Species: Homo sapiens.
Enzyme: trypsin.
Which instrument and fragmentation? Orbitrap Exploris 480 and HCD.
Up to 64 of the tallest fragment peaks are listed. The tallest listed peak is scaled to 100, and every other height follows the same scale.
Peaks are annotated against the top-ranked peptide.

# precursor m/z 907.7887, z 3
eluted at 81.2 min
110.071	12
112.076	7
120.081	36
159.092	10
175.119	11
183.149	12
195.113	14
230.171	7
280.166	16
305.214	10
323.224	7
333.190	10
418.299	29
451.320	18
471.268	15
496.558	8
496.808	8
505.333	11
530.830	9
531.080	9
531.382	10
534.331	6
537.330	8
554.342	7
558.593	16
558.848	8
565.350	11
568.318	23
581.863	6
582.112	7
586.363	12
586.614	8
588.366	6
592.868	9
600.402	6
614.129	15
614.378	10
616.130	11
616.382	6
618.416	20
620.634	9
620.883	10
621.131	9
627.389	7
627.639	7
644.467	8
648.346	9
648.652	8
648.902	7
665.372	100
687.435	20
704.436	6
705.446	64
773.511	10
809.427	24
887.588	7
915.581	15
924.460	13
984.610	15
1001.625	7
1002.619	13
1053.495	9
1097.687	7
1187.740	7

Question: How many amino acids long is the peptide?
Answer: 22 amino acid residues.

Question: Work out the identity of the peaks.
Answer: y1 +R = 175.119; y4 +PQA = 471.268; y5 +P = 568.318; y6 +P = 665.372; y6^2+ = 333.190; y8 +GS = 809.427; y9 +D = 924.460; y10 +E = 1053.495; b1 +(+304.21)-L = 418.299; b2 +S = 505.333; b3 +L = 618.416; b4 +S = 705.446; b6 +PI = 915.581; b7 +S = 1002.619; y6-NH3 = 648.346; b3-H2O = 600.402; b4-H2O = 687.435; b7-H2O = 984.610; b8-H2O = 1097.687; a6 = 887.588; PP internal = 195.113; imm(W) = 159.092; cleaved tag = 305.214

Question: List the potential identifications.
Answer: (+304.21)-LSLSPISLAES(+79.97)WEDGSPPPQAR
Confidence in the match: probable, 95%

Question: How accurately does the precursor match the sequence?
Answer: Referenced to the computed m/z of 907.7867, the error is +2.2 ppm.

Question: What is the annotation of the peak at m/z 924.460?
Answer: m/z 924.460 is assigned as y9, that is, the last 9 residues (DGSPPPQAR), charge 1+.

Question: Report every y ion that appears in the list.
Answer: y1, y4, y5, y6, y8, y9 and y10.